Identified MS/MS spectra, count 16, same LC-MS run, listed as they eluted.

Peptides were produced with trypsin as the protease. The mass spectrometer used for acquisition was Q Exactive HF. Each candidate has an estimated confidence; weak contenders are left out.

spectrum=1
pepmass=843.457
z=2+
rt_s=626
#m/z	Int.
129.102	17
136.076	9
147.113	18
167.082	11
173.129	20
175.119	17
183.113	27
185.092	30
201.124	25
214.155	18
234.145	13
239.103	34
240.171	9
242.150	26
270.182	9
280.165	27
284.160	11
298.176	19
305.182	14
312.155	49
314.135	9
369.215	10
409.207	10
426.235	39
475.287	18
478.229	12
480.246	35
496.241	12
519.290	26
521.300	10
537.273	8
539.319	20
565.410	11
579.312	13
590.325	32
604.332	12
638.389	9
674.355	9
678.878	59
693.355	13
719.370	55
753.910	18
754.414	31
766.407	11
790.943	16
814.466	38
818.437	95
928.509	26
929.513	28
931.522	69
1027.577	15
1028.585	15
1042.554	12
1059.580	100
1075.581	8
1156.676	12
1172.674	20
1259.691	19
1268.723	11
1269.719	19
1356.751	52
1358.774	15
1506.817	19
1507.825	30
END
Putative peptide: ISEPSIQIVEAGSTVR (confident, 99%)
Calculated mass: 1684.8996 Da | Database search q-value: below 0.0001
Marked peaks:
  175.119 y(1)
  519.290 y(5)
  590.325 y(6)
  719.370 y(7)
  818.437 y(8)
  931.522 y(9)
  1059.580 y(10)
  1172.674 y(11)
  1259.691 y(12)
  1356.751 y(13)
  678.878 y(13)^2+
  201.124 b(2)
  1042.554 y(10)-17
  183.113 b(2)-18
  312.155 b(3)-18
  409.207 b(4)-18
  496.241 b(5)-18
  173.129 a(2)
  167.082 internal-PS-18
  185.092 internal-PS
  214.155 internal-IQ-28
  242.150 internal-IQ
  280.165 internal-PSI-18
  298.176 internal-PSI
  314.135 internal-SEP
  426.235 internal-PSIQ
  539.319 internal-PSIQI
  638.389 internal-PSIQIV

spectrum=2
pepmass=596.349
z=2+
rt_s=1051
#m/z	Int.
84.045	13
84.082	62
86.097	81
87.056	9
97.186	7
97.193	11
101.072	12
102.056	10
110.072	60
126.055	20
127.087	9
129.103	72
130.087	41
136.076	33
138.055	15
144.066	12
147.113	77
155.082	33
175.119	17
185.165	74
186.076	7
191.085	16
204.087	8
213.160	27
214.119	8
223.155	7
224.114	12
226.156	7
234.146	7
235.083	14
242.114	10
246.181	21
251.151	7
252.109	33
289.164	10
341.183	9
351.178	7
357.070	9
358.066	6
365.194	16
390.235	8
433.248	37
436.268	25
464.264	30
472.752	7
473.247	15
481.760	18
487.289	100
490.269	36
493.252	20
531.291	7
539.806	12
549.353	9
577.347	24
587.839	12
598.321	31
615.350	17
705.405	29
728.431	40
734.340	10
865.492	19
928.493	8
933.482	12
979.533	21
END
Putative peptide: LVNHIQPGSVK (confident, 99%)
Calculated mass: 1190.6772 Da | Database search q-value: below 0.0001
Marked peaks:
  147.113 y(1)
  246.181 y(2)
  390.235 y(4)
  487.289 y(5)
  615.350 y(6)
  728.431 y(7)
  865.492 y(8)
  433.248 y(8)^2+
  979.533 y(9)
  490.269 y(9)^2+
  539.806 y(10)^2+
  213.160 b(2)
  464.264 b(4)
  577.347 b(5)
  705.405 b(6)
  129.103 y(1)-18
  130.087 y(1)-17
  598.321 y(6)-17
  481.760 y(9)-17^2+
  531.291 y(10)-17^2+
  928.493 b(9)-18
  185.165 a(2)
  436.268 a(4)
  549.353 a(5)
  587.839 parent-17^2+
  127.087 internal-PG-28
  155.082 internal-PG
  214.119 internal-VN
  223.155 internal-HI-28
  224.114 internal-NH-28
  242.114 internal-PGS
  251.151 internal-HI
  252.109 internal-NH
  341.183 internal-PGSV
  351.178 internal-VNH
  365.194 internal-NHI
  493.252 internal-NHIQ
  84.045 immonium Q-17
  84.082 immonium K-17
  86.097 immonium L/I
  87.056 immonium N
  101.072 immonium Q
  110.072 immonium H

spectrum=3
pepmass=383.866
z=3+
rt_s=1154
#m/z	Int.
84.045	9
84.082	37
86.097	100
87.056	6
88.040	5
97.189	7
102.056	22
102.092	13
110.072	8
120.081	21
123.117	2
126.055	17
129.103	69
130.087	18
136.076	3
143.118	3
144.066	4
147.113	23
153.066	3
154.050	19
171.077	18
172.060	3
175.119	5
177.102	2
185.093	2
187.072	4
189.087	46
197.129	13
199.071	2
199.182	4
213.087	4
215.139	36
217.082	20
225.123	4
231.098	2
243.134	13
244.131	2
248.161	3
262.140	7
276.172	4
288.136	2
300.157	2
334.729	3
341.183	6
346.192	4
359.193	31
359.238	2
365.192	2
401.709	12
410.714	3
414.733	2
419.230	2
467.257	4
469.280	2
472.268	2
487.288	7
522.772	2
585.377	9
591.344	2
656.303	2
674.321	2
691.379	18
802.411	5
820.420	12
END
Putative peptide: SELEGFKPDK (confident, 99%)
Calculated mass: 1148.5714 Da | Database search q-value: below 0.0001
Marked peaks:
  147.113 y(1)
  262.140 y(2)
  359.193 y(3)
  487.288 y(4)
  691.379 y(6)
  346.192 y(6)^2+
  820.420 y(7)
  410.714 y(7)^2+
  467.257 y(8)^2+
  217.082 b(2)
  129.103 y(1)-18
  130.087 y(1)-17
  244.131 y(2)-18
  341.183 y(3)-18
  469.280 y(4)-18
  802.411 y(7)-18
  401.709 y(7)-18^2+
  522.772 y(9)-18^2+
  199.071 b(2)-18
  189.087 a(2)
  185.093 internal-PD-28
  187.072 internal-EG
  213.087 internal-PD
  215.139 internal-EL-28
  225.123 internal-EL-18
  243.134 internal-EL
  276.172 internal-FK
  300.157 internal-LEG
  84.045 immonium E-18
  84.082 immonium K-17
  86.097 immonium L/I
  88.040 immonium D
  102.056 immonium E
  120.081 immonium F

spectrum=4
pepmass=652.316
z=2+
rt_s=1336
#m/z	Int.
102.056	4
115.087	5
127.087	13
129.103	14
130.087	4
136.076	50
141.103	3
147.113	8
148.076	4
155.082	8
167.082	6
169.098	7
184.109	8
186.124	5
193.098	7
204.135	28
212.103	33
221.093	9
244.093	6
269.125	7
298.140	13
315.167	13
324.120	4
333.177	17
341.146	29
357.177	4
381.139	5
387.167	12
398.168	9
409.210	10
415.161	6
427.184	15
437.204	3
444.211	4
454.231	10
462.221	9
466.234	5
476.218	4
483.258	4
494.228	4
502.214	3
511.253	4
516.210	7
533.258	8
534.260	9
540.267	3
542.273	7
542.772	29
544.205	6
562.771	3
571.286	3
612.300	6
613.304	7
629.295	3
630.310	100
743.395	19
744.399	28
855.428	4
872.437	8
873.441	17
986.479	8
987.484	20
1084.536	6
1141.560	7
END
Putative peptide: YGPNELPAEEGK (confident, 99%)
Calculated mass: 1302.6092 Da | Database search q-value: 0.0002
Marked peaks:
  147.113 y(1)
  204.135 y(2)
  333.177 y(3)
  462.221 y(4)
  533.258 y(5)
  630.310 y(6)
  743.395 y(7)
  872.437 y(8)
  986.479 y(9)
  542.273 y(10)^2+
  221.093 b(2)
  129.103 y(1)-18
  130.087 y(1)-17
  186.124 y(2)-18
  315.167 y(3)-18
  444.211 y(4)-18
  612.300 y(6)-18
  415.161 b(4)-17
  544.205 b(5)-17
  193.098 a(2)
  127.087 internal-GP-28
  141.103 internal-PA-28
  155.082 internal-GP
  169.098 internal-PA
  184.109 internal-PN-28
  212.103 internal-PN
  244.093 internal-NE
  269.125 internal-GPN
  298.140 internal-PAE
  341.146 internal-PNE
  357.177 internal-NEL
  398.168 internal-GPNE
  427.184 internal-PAEE
  454.231 internal-PNEL
  102.056 immonium E
  136.076 immonium Y

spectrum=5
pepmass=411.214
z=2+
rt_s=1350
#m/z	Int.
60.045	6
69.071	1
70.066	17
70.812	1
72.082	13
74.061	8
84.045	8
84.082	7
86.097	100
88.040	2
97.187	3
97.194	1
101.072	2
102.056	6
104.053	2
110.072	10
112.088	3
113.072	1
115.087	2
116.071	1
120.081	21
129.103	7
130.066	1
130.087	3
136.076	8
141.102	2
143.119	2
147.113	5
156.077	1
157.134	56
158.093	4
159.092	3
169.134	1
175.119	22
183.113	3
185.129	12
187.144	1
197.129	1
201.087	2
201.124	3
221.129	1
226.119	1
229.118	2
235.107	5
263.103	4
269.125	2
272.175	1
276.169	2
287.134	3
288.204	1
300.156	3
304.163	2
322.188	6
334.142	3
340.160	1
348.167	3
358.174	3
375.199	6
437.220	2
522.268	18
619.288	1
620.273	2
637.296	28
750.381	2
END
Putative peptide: ALDFAER (confident, 99%)
Calculated mass: 820.4079 Da | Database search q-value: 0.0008
Marked peaks:
  175.119 y(1)
  304.163 y(2)
  375.199 y(3)
  522.268 y(4)
  637.296 y(5)
  750.381 y(6)
  185.129 b(2)
  300.156 b(3)
  158.093 y(1)-17
  287.134 y(2)-17
  358.174 y(3)-17
  619.288 y(5)-18
  620.273 y(5)-17
  157.134 a(2)
  201.087 internal-AE
  201.124 internal-LD-28
  229.118 internal-LD
  235.107 internal-DF-28
  263.103 internal-DF
  334.142 internal-DFA
  84.045 immonium E-18
  86.097 immonium L/I
  88.040 immonium D
  102.056 immonium E
  112.088 immonium R-17
  120.081 immonium F

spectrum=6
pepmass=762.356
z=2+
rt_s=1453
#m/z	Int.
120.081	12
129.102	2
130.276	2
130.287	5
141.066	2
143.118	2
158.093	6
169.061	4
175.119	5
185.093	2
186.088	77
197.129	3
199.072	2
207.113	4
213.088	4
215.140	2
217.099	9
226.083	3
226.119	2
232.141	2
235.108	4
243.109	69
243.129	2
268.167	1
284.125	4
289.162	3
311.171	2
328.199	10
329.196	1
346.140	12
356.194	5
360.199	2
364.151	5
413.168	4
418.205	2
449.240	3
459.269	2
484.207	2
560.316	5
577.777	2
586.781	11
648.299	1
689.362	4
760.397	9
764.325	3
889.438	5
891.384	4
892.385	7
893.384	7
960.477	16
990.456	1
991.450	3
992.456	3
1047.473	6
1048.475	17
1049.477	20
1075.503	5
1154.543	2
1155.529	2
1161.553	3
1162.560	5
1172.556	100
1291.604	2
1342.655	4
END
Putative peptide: FSEIGVENTEENR (probable, 90%)
Calculated mass: 1522.6900 Da | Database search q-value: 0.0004
Marked peaks:
  175.119 y(1)
  289.162 y(2)
  418.205 y(3)
  648.299 y(5)
  891.384 y(7)
  990.456 y(8)
  1047.473 y(9)
  235.108 b(2)
  364.151 b(3)
  158.093 y(1)-17
  217.099 b(2)-18
  346.140 b(3)-18
  207.113 a(2)
  120.081 immonium F

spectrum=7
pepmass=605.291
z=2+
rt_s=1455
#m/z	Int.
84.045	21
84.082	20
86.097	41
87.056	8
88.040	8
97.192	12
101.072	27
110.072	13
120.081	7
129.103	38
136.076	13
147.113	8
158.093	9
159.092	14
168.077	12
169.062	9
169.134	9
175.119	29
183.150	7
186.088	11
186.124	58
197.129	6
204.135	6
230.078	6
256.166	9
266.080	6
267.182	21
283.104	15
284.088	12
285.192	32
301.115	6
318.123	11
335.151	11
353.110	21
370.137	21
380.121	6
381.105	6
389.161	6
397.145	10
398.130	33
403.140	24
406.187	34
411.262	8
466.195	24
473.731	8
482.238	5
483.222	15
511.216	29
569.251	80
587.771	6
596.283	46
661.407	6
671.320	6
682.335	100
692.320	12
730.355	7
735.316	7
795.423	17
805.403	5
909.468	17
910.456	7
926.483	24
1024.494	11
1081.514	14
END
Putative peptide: EGNNILYAC(cam)R (confident, 99%)
Calculated mass: 1208.5608 Da | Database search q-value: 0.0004
Marked peaks:
  175.119 y(1)
  335.151 y(2)
  406.187 y(3)
  569.251 y(4)
  682.335 y(5)
  795.423 y(6)
  909.468 y(7)
  301.115 b(3)
  158.093 y(1)-17
  318.123 y(2)-17
  389.161 y(3)-17
  169.062 b(2)-18
  283.104 b(3)-18
  284.088 b(3)-17
  397.145 b(4)-18
  398.130 b(4)-17
  511.216 b(5)-17
  596.283 parent-18^2+
  84.045 immonium E-18
  86.097 immonium L/I
  87.056 immonium N
  136.076 immonium Y

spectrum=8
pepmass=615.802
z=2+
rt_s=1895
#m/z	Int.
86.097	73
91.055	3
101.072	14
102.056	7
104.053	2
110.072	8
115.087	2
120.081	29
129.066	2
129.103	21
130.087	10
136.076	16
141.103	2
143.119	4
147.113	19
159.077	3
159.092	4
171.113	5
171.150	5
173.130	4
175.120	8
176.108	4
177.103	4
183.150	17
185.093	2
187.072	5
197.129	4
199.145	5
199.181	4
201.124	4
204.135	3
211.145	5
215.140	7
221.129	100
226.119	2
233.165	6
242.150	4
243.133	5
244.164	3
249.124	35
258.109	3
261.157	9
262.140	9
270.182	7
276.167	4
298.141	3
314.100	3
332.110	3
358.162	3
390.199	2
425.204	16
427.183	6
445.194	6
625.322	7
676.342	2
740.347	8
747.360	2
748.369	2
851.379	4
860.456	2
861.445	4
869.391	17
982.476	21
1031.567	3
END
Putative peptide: TFIEDSIYDK (confident, 99%)
Calculated mass: 1229.5816 Da | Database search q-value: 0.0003
Marked peaks:
  147.113 y(1)
  262.140 y(2)
  425.204 y(3)
  625.322 y(5)
  740.347 y(6)
  869.391 y(7)
  982.476 y(8)
  249.124 b(2)
  129.103 y(1)-18
  130.087 y(1)-17
  851.379 y(7)-18
  221.129 a(2)
  173.130 internal-SI-28
  201.124 internal-SI
  215.140 internal-IE-28
  243.133 internal-IE
  314.100 internal-EDS-18
  332.110 internal-EDS
  358.162 internal-IED
  445.194 internal-IEDS
  86.097 immonium L/I
  102.056 immonium E
  120.081 immonium F
  136.076 immonium Y

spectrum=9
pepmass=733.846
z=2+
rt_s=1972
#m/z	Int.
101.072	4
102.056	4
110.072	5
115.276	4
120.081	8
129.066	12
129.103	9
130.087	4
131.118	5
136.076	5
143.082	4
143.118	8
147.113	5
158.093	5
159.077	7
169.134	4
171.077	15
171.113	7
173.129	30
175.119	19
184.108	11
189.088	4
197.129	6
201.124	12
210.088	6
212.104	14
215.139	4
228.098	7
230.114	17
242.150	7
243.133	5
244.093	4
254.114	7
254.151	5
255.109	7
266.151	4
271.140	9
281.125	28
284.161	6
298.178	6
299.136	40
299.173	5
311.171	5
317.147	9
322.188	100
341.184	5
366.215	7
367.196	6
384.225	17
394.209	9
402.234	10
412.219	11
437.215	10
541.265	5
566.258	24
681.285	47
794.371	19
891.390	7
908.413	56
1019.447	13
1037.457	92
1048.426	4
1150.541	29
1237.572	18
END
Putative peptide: AGTSIENIDEDFR (confident, 99%)
Calculated mass: 1465.6685 Da | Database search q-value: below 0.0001
Marked peaks:
  175.119 y(1)
  322.188 y(2)
  437.215 y(3)
  566.258 y(4)
  681.285 y(5)
  794.371 y(6)
  908.413 y(7)
  1037.457 y(8)
  1150.541 y(9)
  1237.572 y(10)
  129.066 b(2)
  230.114 b(3)
  317.147 b(4)
  158.093 y(1)-17
  891.390 y(7)-17
  1019.447 y(8)-18
  212.104 b(3)-18
  299.136 b(4)-18
  412.219 b(5)-18
  541.265 b(6)-18
  101.072 a(2)
  159.077 internal-GT
  171.077 internal-TS-18
  173.129 internal-SI-28
  189.088 internal-TS
  201.124 internal-SI
  215.139 internal-IE-28
  243.133 internal-IE
  244.093 internal-EN
  102.056 immonium E
  120.081 immonium F

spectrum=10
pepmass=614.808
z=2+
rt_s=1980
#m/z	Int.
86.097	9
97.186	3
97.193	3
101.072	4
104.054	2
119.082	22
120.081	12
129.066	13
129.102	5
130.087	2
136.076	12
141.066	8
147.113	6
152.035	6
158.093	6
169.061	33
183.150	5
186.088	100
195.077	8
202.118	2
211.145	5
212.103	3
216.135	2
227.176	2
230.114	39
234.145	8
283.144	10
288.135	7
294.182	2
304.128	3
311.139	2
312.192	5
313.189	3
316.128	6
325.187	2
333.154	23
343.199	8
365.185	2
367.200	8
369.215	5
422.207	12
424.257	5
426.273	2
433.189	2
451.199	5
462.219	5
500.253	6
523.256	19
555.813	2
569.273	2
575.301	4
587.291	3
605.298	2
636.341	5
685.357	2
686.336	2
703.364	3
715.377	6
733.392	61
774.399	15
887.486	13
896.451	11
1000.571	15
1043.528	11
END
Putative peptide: GQFYPLTGMSK (confident, 99%)
Calculated mass: 1227.5958 Da | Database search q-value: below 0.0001
Marked peaks:
  147.113 y(1)
  234.145 y(2)
  365.185 y(3)
  422.207 y(4)
  523.256 y(5)
  636.341 y(6)
  733.392 y(7)
  367.200 y(7)^2+
  896.451 y(8)
  1043.528 y(9)
  186.088 b(2)
  333.154 b(3)
  129.102 y(1)-18
  130.087 y(1)-17
  216.135 y(2)-18
  715.377 y(7)-18
  169.061 b(2)-17
  316.128 b(3)-17
  158.093 a(2)
  183.150 internal-PL-28
  211.145 internal-PL
  283.144 internal-FY-28
  294.182 internal-PLT-18
  311.139 internal-FY
  312.192 internal-PLT
  369.215 internal-PLTG
  500.253 internal-PLTGM
  587.291 internal-PLTGMS
  86.097 immonium L/I
  101.072 immonium Q
  104.054 immonium M
  120.081 immonium F
  136.076 immonium Y
Probable co-eluting peptide: TQLLAQLEGEK/2 at m/z 615.34, with b(2) 230.114, b(3) 343.199, y(4) 462.219, y(5) 575.301, y(6) 703.364, y(7) 774.399, y(8) 887.486, y(9) 1000.571

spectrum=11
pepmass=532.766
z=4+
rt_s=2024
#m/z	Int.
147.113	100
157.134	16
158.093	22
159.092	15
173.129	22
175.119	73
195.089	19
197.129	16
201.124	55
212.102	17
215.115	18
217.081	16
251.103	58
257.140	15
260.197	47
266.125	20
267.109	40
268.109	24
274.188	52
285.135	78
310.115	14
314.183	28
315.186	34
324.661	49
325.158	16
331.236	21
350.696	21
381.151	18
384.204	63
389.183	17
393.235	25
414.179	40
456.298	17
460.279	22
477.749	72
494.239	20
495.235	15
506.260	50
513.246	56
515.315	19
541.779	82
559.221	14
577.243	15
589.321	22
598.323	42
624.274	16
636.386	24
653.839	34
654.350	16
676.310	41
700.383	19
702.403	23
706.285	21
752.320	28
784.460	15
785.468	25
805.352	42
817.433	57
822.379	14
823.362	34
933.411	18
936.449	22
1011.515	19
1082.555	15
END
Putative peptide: VFHEYEQLAGHDIEEAIK (confident, 99%)
Calculated mass: 2127.0273 Da | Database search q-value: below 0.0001
Marked peaks:
  147.113 y(1)
  260.197 y(2)
  331.236 y(3)
  460.279 y(4)
  589.321 y(5)
  702.403 y(6)
  817.433 y(7)
  477.749 y(8)^2+
  1011.515 y(9)
  506.260 y(9)^2+
  1082.555 y(10)
  541.779 y(10)^2+
  598.323 y(11)^2+
  384.204 b(3)
  513.246 b(4)
  676.310 b(5)
  805.352 b(6)
  933.411 b(7)
  653.839 y(12)-17^2+
  495.235 b(4)-18
  195.089 internal-GH
  257.140 internal-FH-28
  266.125 internal-AGH
  267.109 internal-HE
  285.135 internal-FH
  310.115 internal-GHD
  381.151 internal-AGHD
  414.179 internal-FHE
  577.243 internal-FHEY

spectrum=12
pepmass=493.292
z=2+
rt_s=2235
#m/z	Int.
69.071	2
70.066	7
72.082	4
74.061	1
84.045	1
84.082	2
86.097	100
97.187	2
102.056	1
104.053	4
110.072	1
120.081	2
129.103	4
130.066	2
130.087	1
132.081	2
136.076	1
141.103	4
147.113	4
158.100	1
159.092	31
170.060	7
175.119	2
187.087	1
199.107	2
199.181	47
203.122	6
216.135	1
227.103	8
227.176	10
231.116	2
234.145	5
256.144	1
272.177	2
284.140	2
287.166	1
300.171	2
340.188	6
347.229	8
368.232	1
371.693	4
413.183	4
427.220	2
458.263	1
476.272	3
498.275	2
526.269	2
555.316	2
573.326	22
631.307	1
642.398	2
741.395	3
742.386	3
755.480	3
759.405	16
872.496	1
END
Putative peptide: IIWPELSK (confident, 99%)
Calculated mass: 984.5644 Da | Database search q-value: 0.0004
Marked peaks:
  147.113 y(1)
  234.145 y(2)
  347.229 y(3)
  476.272 y(4)
  573.326 y(5)
  287.166 y(5)^2+
  759.405 y(6)
  872.496 y(7)
  227.176 b(2)
  129.103 y(1)-18
  130.087 y(1)-17
  216.135 y(2)-18
  458.263 y(4)-18
  555.316 y(5)-18
  741.395 y(6)-18
  742.386 y(6)-17
  371.693 y(6)-17^2+
  199.181 a(2)
  199.107 internal-PE-28
  227.103 internal-PE
  256.144 internal-WP-28
  272.177 internal-IW-28
  284.140 internal-WP
  300.171 internal-IW
  340.188 internal-PEL
  413.183 internal-WPE
  427.220 internal-PELS
  526.269 internal-IWPE
  70.066 immonium P
  84.045 immonium E-18
  84.082 immonium K-17
  86.097 immonium L/I
  102.056 immonium E
  159.092 immonium W

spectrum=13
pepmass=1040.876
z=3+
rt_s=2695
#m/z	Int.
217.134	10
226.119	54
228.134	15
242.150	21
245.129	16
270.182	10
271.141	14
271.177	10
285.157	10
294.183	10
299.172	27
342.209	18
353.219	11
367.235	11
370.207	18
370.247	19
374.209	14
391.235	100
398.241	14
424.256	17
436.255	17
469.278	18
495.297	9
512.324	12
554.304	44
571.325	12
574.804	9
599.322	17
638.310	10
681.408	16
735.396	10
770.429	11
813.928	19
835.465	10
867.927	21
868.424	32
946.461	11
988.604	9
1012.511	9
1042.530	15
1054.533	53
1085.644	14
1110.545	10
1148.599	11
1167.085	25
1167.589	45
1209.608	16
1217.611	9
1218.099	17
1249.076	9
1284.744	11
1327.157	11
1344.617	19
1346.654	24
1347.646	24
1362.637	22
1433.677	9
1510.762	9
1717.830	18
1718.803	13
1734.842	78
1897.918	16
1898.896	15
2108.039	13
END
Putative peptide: GLVGAAAFTPQPLYPQYHSAQSTSSGIPFK (probable, 90%)
Calculated mass: 3119.5716 Da | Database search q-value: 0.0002
Marked peaks:
  294.183 y(2)
  391.235 y(3)
  735.396 y(7)
  1209.608 y(12)
  1346.654 y(13)
  1734.842 y(16)
  867.927 y(16)^2+
  1897.918 y(17)
  2108.039 y(19)
  1054.533 y(19)^2+
  1167.085 y(21)^2+
  1217.611 y(22)^2+
  270.182 b(3)
  398.241 b(5)
  469.278 b(6)
  374.209 y(3)-17
  1717.830 y(16)-17
  770.429 b(9)-18
  370.247 a(5)
  228.134 internal-VGA
  271.141 internal-GAAA
  299.172 internal-VGAA
  436.255 internal-PQPL
  599.322 internal-PQPLY
  868.424 y(16)^2+ iso1
  1167.589 y(21)^2+ iso1
  1347.646 y(13) iso1

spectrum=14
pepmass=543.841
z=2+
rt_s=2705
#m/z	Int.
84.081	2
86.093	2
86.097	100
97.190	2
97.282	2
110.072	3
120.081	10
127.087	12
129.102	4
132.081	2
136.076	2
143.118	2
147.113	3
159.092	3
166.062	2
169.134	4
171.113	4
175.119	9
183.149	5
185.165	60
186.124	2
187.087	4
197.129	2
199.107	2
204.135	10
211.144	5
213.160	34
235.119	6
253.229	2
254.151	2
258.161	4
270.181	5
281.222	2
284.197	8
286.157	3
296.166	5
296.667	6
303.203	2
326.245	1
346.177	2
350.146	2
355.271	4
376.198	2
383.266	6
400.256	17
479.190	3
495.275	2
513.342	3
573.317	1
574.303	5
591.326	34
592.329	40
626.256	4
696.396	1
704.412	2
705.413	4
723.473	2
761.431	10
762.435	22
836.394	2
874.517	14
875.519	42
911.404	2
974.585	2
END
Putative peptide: LVLGIPTFAR (confident, 99%)
Calculated mass: 1085.6597 Da | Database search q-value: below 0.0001
Marked peaks:
  175.119 y(1)
  591.326 y(5)
  296.166 y(5)^2+
  704.412 y(6)
  761.431 y(7)
  874.517 y(8)
  213.160 b(2)
  326.245 b(3)
  383.266 b(4)
  376.198 y(3)-17
  573.317 y(5)-18
  574.303 y(5)-17
  185.165 a(2)
  355.271 a(4)
  143.118 internal-LG-28
  171.113 internal-LG
  183.149 internal-IP-28
  199.107 internal-PT
  211.144 internal-IP
  270.181 internal-VLG
  284.197 internal-LGI
  346.177 internal-PTF
  86.097 immonium L/I
  120.081 immonium F

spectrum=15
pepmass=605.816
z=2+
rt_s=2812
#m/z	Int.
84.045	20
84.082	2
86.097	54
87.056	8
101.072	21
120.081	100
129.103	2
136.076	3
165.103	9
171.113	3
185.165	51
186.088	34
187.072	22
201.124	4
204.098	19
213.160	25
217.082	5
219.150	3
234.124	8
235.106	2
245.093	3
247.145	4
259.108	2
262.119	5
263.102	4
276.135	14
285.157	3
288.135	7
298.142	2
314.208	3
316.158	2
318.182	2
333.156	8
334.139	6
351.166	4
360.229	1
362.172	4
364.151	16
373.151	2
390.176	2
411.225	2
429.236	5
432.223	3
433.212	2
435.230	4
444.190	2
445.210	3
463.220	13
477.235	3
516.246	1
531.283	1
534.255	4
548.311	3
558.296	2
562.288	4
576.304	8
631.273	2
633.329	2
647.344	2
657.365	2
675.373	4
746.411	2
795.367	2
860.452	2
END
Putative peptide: IVTDFVANFQG (confident, 99%)
Calculated mass: 1209.6030 Da | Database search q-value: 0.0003
Marked peaks:
  204.098 y(2)
  351.166 y(3)
  213.160 b(2)
  314.208 b(3)
  429.236 b(4)
  576.304 b(5)
  675.373 b(6)
  746.411 b(7)
  860.452 b(8)
  186.088 y(2)-18
  187.072 y(2)-17
  333.156 y(3)-18
  334.139 y(3)-17
  411.225 b(4)-18
  558.296 b(5)-18
  657.365 b(6)-18
  185.165 a(2)
  548.311 a(5)
  171.113 internal-VA
  201.124 internal-VT
  217.082 internal-TD
  219.150 internal-FV-28
  234.124 internal-NF-28
  235.106 internal-DF-28
  247.145 internal-FV
  262.119 internal-NF
  263.102 internal-DF
  276.135 internal-FQ
  285.157 internal-VAN
  318.182 internal-FVA
  362.172 internal-DFV
  364.151 internal-TDF
  390.176 internal-NFQ
  432.223 internal-FVAN
  433.212 internal-DFVA
  463.220 internal-VTDF
  84.045 immonium Q-17
  86.097 immonium L/I
  87.056 immonium N
  101.072 immonium Q
  120.081 immonium F

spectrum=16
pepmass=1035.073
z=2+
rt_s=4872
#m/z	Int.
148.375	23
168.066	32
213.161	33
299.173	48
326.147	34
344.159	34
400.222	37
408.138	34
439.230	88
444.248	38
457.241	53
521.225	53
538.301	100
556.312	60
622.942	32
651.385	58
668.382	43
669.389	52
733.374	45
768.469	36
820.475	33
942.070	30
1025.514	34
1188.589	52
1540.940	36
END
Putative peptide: GTGGALVLVLYDEIKNFLF (probable, 90%)
Calculated mass: 2068.1245 Da | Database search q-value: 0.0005
Marked peaks:
  668.382 y(5)
  1025.514 y(8)
  1188.589 y(9)
  344.159 b(5)
  457.241 b(6)
  556.312 b(7)
  669.389 b(8)
  768.469 b(9)
  326.147 b(5)-18
  439.230 b(6)-18
  538.301 b(7)-18
  651.385 b(8)-18
  213.161 internal-LV
  299.173 internal-GGAL
  521.225 internal-LYDE